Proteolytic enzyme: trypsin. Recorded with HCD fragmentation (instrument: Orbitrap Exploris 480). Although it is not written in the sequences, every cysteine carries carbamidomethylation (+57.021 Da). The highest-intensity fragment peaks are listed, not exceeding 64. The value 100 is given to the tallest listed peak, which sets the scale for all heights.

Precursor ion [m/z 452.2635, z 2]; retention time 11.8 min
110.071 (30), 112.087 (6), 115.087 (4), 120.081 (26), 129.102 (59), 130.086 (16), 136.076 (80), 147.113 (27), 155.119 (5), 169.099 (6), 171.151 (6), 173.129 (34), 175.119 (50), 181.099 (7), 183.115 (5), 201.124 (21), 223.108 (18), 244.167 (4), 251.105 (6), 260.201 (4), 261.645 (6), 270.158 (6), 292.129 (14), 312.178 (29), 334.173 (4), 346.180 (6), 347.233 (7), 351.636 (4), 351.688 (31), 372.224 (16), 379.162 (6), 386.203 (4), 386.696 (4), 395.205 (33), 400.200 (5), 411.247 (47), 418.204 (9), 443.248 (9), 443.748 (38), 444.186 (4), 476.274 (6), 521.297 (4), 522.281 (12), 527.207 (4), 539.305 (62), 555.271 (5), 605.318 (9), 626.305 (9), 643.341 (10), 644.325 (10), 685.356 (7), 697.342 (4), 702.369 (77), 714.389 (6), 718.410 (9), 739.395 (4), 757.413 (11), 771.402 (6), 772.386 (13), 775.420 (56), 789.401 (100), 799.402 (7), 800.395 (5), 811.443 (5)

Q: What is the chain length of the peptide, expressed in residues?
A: A total of 8 residues.

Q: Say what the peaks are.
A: 129.102 (y1-18), 130.086 (y1-17), 147.113 (y1), 169.099 (b2-17), 260.201 (y2), 347.233 (y3), 443.248 (precursor-18^2), 443.748 (precursor-17^2), 476.274 (y4), 605.318 (y5), 626.305 (b6-18), 644.325 (b6), 718.410 (y6), 739.395 (b7-18), 757.413 (b7), 775.420 (y7)

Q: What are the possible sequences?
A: KGIEESLK
Estimated probability: 99%

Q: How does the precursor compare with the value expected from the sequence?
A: The expected m/z is 452.2609, making the error +5.7 ppm.